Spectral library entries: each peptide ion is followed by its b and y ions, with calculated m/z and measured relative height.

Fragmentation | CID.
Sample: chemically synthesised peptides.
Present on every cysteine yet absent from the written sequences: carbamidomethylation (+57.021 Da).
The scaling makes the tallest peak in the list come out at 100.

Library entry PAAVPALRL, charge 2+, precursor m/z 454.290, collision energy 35
peak 169.097 9 [b2]
peak 240.134 20 [b3]
peak 339.203 51 [b4]
peak 388.742 4 [b8 2+]
peak 436.255 1 [b5]
peak 472.324 1 [y4]
peak 569.377 100 [y5]
peak 668.445 6 [y6]
peak 739.482 15 [y7]
peak 810.520 4 [y8]

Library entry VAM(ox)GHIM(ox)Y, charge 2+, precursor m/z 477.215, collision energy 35
peak 171.113 16 [b2]
peak 182.081 23 [y1]
peak 290.133 2 [y4 2+]
peak 313.160 3 [b6 2+]
peak 318.148 10 [b3]
peak 329.117 12 [y2]
peak 375.170 2 [b4]
peak 386.678 100 [b7 2+]
peak 392.162 18 [y6 2+]
peak 427.680 34 [y7 2+]
peak 442.201 11 [y3]
peak 512.229 5 [b5]
peak 579.260 2 [y4]
peak 625.313 17 [b6]
peak 636.281 33 [y5]
peak 772.348 46 [b7]
peak 783.316 59 [y6]
peak 854.354 12 [y7]

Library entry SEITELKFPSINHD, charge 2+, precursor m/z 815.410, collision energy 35
peak 271.104 11 [y2]
peak 330.166 5 [b3]
peak 385.147 20 [y3]
peak 415.196 4 [y7 2+]
peak 431.214 6 [b4]
peak 474.755 1 [b8 2+]
peak 479.243 4 [y8 2+]
peak 498.231 8 [y4]
peak 535.785 8 [y9 2+]
peak 560.256 17 [b5]
peak 566.798 10 [b10 2+]
peak 585.263 22 [y5]
peak 600.306 9 [y10 2+]
peak 650.830 19 [y11 2+]
peak 673.340 34 [b6]
peak 680.361 19 [b12 2+]
peak 682.315 100 [y6]
peak 707.372 48 [y12 2+]
peak 748.891 34 [b13 2+]
peak 771.894 43 [y13 2+]
peak 801.435 13 [b7]
peak 829.384 57 [y7]
peak 948.504 64 [b8]
peak 957.479 55 [y8]
peak 1045.556 6 [b9]
peak 1070.563 50 [y9]
peak 1132.589 2 [b10]
peak 1199.605 8 [y10]
peak 1245.672 17 [b11]
peak 1300.653 8 [y11]
peak 1359.715 13 [b12]
peak 1413.737 5 [y12]

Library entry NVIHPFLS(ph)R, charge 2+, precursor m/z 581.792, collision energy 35
peak 175.119 7 [y1]
peak 214.119 28 [b2]
peak 281.161 2 [b5 2+]
peak 301.639 2 [y4 2+]
peak 327.203 45 [b3]
peak 342.117 8 [y2]
peak 350.165 3 [y5 2+]
peak 354.695 2 [b6 2+]
peak 411.237 4 [b7 2+]
peak 418.694 5 [y6 2+]
peak 455.201 5 [y3]
peak 464.262 100 [b4]
peak 475.236 30 [y7 2+]
peak 494.736 4 [b8 2+]
peak 524.771 67 [y8 2+]
peak 561.314 8 [b5]
peak 602.270 38 [y4]
peak 699.323 71 [y5]
peak 708.383 6 [b6]
peak 821.467 13 [b7]
peak 836.381 38 [y6]
peak 949.466 16 [y7]
peak 988.465 3 [b8]
peak 1048.534 1 [y8]

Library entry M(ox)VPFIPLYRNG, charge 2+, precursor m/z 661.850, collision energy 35
peak 247.111 21 [b2]
peak 344.164 1 [b3]
peak 346.183 6 [y3]
peak 416.737 1 [y7 2+]
peak 491.232 9 [b4]
peak 509.247 3 [y4]
peak 538.798 100 [y9 2+]
peak 567.312 2 [b9 2+]
peak 588.332 2 [y10 2+]
peak 604.316 52 [b5]
peak 622.331 3 [y5]
peak 624.334 3 [b10 2+]
peak 719.383 84 [y6]
peak 814.453 1 [b7]
peak 832.468 7 [y7]
peak 977.516 4 [b8]
peak 979.536 2 [y8]
peak 1076.589 96 [y9]

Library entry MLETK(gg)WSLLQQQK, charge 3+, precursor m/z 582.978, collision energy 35
peak 245.132 23 [b2]
peak 266.148 1 [y4 2+]
peak 275.171 1 [y2]
peak 322.690 7 [y5 2+]
peak 359.184 2 [b5 2+]
peak 374.174 12 [b3]
peak 379.232 6 [y6 2+]
peak 403.230 10 [y3]
peak 422.748 8 [y7 2+]
peak 452.223 7 [b6 2+]
peak 475.222 7 [b4]
peak 495.739 15 [b7 2+]
peak 515.788 14 [y8 2+]
peak 531.289 41 [y4]
peak 552.281 22 [b8 2+]
peak 608.823 16 [b9 2+]
peak 636.857 8 [y9 2+]
peak 644.373 48 [y5]
peak 672.853 9 [b10 2+]
peak 687.380 36 [y10 2+]
peak 717.360 11 [b5]
peak 736.882 6 [b11 2+]
peak 751.902 100 [y11 2+]
peak 757.457 17 [y6]
peak 800.911 20 [b12 2+]
peak 808.444 34 [y12 2+]
peak 844.489 13 [y7]
peak 903.439 5 [b6]
peak 990.471 5 [b7]
peak 1030.568 4 [y8]
peak 1103.555 3 [b8]
peak 1216.639 1 [b9]

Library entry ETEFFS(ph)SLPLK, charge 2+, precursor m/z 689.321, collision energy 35
peak 231.098 4 [b2]
peak 260.197 7 [y2]
peak 279.186 1 [y5 2+]
peak 357.250 100 [y3]
peak 360.140 6 [b3]
peak 362.686 2 [y6 2+]
peak 436.220 1 [y7 2+]
peak 470.334 12 [y4]
peak 507.209 5 [b4]
peak 509.754 18 [y8 2+]
peak 557.366 11 [y5]
peak 574.275 16 [y9 2+]
peak 624.799 10 [y10 2+]
peak 654.277 13 [b5]
peak 724.364 55 [y6]
peak 821.275 3 [b6]
peak 871.432 44 [y7]
peak 908.307 2 [b7]
peak 1018.501 25 [y8]
peak 1021.391 7 [b8]
peak 1118.444 2 [b9]
peak 1147.543 7 [y9]
peak 1231.528 6 [b10]

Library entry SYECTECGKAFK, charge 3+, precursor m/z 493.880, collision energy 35
peak 251.103 14 [b2]
peak 355.686 2 [y6 2+]
peak 380.145 3 [b3]
peak 420.208 2 [y7 2+]
peak 470.731 7 [y8 2+]
peak 550.335 19 [y5]
peak 615.268 100 [y10 2+]
peak 696.800 5 [y11 2+]

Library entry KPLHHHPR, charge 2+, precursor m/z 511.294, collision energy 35
peak 175.119 10 [y1]
peak 226.155 11 [b2]
peak 272.172 30 [y2]
peak 273.648 6 [y4 2+]
peak 339.239 7 [b3]
peak 342.178 29 [y5 2+]
peak 375.712 2 [b6 2+]
peak 398.720 18 [y6 2+]
peak 409.231 31 [y3]
peak 424.238 6 [b7 2+]
peak 447.246 100 [y7 2+]
peak 476.298 24 [b4]
peak 546.290 46 [y4]
peak 613.357 19 [b5]
peak 683.348 75 [y5]
peak 750.416 25 [b6]
peak 796.432 26 [y6]
peak 847.469 4 [b7]
peak 893.485 17 [y7]

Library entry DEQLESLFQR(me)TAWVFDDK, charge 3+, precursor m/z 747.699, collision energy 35
peak 245.077 9 [b2]
peak 262.140 5 [y2]
peak 262.621 2 [y4 2+]
peak 312.155 1 [y5 2+]
peak 373.135 12 [b3]
peak 377.167 3 [y3]
peak 405.195 3 [y6 2+]
peak 440.714 3 [y7 2+]
peak 486.219 11 [b4]
peak 491.237 2 [y8 2+]
peak 524.235 15 [y4]
peak 576.296 18 [y9 2+]
peak 615.262 20 [b5]
peak 623.304 25 [y5]
peak 630.815 36 [b10 2+]
peak 640.325 11 [y10 2+]
peak 681.338 35 [b11 2+]
peak 702.294 19 [b6]
peak 713.859 51 [y11 2+]
peak 716.857 42 [b12 2+]
peak 770.401 21 [y12 2+]
peak 809.383 96 [y6]
peak 813.917 68 [y13 2+]
peak 815.378 18 [b7]
peak 859.431 19 [b14 2+]
peak 878.439 100 [y14 2+]
peak 880.420 24 [y7]
peak 932.965 2 [b15 2+]
peak 934.981 74 [y15 2+]
peak 962.447 8 [b8]
peak 981.468 18 [y8]
peak 990.479 18 [b16 2+]
peak 999.010 65 [y16 2+]
peak 1047.992 4 [b17 2+]
peak 1090.505 4 [b9]
peak 1151.584 2 [y9]
peak 1432.707 2 [b12]
peak 1618.786 2 [b13]

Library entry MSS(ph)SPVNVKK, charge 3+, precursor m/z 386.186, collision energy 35
peak 147.113 2 [y1]
peak 219.080 3 [b2]
peak 244.663 2 [y4 2+]
peak 342.724 15 [y6 2+]
peak 374.276 13 [y3]
peak 469.739 11 [y8 2+]
peak 488.319 7 [y4]
peak 505.722 2 [b9 2+]
peak 513.255 100 [y9 2+]
peak 684.440 3 [y6]

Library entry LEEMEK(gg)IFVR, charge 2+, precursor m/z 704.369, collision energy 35
peak 243.134 22 [b2]
peak 274.187 25 [y2]
peak 372.177 25 [b3]
peak 388.742 4 [y5 2+]
peak 421.256 100 [y3]
peak 437.702 1 [b6 2+]
peak 453.264 1 [y6 2+]
peak 503.217 13 [b4]
peak 518.784 10 [y7 2+]
peak 534.340 70 [y4]
peak 567.779 2 [b8 2+]
peak 583.305 52 [y8 2+]
peak 617.313 5 [b9 2+]
peak 632.260 20 [b5]
peak 647.827 97 [y9 2+]
peak 776.478 54 [y5]
peak 874.398 29 [b6]
peak 905.520 53 [y6]
peak 987.482 51 [b7]
peak 1036.561 45 [y7]
peak 1134.550 28 [b8]
peak 1165.603 35 [y8]
peak 1233.618 38 [b9]
peak 1294.646 1 [y9]